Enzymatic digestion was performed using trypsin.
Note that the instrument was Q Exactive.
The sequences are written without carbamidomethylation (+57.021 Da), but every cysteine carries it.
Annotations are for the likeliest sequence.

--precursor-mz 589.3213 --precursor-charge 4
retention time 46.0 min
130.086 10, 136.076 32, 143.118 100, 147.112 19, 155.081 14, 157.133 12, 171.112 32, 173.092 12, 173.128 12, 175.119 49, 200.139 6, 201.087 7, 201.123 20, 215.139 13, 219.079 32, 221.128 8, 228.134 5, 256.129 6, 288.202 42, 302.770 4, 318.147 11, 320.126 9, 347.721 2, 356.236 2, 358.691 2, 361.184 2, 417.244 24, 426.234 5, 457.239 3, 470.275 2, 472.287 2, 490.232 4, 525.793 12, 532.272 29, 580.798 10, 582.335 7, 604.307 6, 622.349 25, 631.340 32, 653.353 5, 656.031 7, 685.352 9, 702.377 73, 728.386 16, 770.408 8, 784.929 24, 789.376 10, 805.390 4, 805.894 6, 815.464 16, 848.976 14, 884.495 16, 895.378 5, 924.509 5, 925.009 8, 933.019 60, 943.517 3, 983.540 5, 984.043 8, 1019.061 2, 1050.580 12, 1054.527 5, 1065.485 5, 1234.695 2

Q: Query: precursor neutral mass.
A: Neutral mass = 4 × (m/z − 1.00728) = 2353.256 Da.

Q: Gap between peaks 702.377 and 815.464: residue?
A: The distance between the peaks is 113.087, which fits the residue mass of leucine or isoleucine (L/I), 113.084.

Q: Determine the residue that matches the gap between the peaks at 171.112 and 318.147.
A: The separation is 147.035, consistent with methionine (M) with oxidation at residue mass 147.035.

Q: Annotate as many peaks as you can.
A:
| m/z | ion |
|---|---|
| 143.118 | a2 |
| 155.081 | int(AT-H2O) |
| 171.112 | b2 |
| 173.092 | int(AT) |
| 175.119 | y1 |
| 200.139 | int(AK) |
| 219.079 | int(M(ox)A) |
| 228.134 | int(LN) |
| 288.202 | y2 |
| 318.147 | b3 |
| 320.126 | int(M(ox)AT) |
| 417.244 | y3 |
| 426.234 | b5-CH4SO |
| 490.232 | b5 |
| 532.272 | y4 |
| 622.349 | y16^3+ |
| 631.340 | y5 |
| 656.031 | y17^3+ |
| 685.352 | y6-NH3 |
| 702.377 | y6 |
| 728.386 | y12^2+ |
| 770.408 | b14^2+ |
| 784.929 | y13^2+ |
| 815.464 | y7 |
| 848.976 | y14^2+ |
| 884.495 | y15^2+ |
| 924.509 | y16-NH3^2+ |
| 925.009 | y16-NH3^2+ isotope |
| 933.019 | y16^2+ |
| 943.517 | y8 |
| 983.540 | y17^2+ |
| 984.043 | y17^2+ isotope |
| 1019.061 | y18^2+ |

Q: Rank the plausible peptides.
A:
1. GLM(ox)ATPAKLNRQNQIAVDEIR (confidence 99%)

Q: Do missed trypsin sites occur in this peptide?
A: The peptide has 2, after K8 and R11.

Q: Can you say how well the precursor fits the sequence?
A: +1.1 ppm, based on a calculated m/z of 589.3207.